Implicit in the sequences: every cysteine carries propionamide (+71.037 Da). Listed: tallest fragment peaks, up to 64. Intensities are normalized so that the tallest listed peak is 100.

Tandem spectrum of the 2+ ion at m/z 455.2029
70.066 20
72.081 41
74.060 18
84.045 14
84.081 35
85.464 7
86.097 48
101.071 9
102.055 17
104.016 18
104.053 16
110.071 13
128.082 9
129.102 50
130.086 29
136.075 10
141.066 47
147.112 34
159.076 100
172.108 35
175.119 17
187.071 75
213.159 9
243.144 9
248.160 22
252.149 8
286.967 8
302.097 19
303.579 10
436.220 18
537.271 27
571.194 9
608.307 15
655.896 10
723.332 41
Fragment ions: 147.112: y1 +K; 248.160: y2 +T; 436.220: y4 +GM; 537.271: y5 +T; 608.307: y6 +A; 723.332: y7 +D; 187.071: b2 +GE; 302.097: b3 +D; 129.102: y1-18; 130.086: y1-17; 159.076: a2; 74.060: imm T; 84.045: imm E-18; 84.081: imm K-17; 102.055: imm E; 104.053: imm M
Proposed peptides:
* GEDATGMTK, probability 0.99
Modifications: none; Elemental formula: C35H60N10O16S; Precursor mass error: +0.3 ppm; Share of listed intensity explained: 61%; Bonds covered: 6 of 8; Precursor neutral mass: 908.391 Da; Residues the ladder does not order: G1-E2, G6-M7

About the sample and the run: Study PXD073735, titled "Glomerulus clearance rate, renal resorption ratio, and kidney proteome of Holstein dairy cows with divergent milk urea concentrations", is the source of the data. The sample was prepared from Bos taurus. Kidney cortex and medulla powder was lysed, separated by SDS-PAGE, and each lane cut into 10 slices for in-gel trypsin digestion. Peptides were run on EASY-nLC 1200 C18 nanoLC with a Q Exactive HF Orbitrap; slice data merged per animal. Experimental condition: strain: German Holstein; material: kidney cortex and medulla; medium: total mixed ration, 15% crude protein. The digest was prepared with trypsin. Measured on Q Exactive HF.